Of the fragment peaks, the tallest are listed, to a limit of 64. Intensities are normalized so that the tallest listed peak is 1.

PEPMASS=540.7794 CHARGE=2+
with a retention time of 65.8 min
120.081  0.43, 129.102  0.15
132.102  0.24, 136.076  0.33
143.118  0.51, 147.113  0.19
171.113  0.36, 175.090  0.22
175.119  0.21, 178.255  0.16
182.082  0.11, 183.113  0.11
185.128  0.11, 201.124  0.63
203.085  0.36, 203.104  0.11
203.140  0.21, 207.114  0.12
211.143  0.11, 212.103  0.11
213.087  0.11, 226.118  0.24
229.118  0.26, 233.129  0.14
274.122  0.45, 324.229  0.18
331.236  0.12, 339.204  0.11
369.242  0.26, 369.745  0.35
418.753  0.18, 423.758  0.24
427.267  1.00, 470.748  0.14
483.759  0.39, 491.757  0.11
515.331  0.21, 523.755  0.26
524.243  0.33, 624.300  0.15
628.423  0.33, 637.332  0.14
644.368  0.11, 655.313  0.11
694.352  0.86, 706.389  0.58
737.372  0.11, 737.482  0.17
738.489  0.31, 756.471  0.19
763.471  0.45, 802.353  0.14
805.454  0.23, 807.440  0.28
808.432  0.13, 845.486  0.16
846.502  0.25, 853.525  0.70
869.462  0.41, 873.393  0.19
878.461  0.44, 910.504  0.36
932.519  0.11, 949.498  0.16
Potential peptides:
- MAALGLAYDR, 99%
Formula: C47H77N13O14S
Calculated mass: 1079.5434 Da
Error: +0.8 ppm
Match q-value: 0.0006
Protein match: Stearoyl-CoA desaturase (SCD, O00767)
Location: 327-336
Taxon: Homo sapiens
Assigned peaks: 175.119 [y1], 524.243 [y4], 637.332 [y5], 694.352 [y6], 807.440 [y7], 878.461 [y8], 949.498 [y9], 203.085 [b2], 274.122 [b3], 175.090 [a2], 136.076 [immonium Y]

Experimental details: Origin (species): Homo sapiens. Experimental condition: clinical group: acute myeloid leukemia; extract: HLA-bound peptides (immunoprecipitation). These peptides were analyzed without prior protease digestion. Dissociation method: HCD.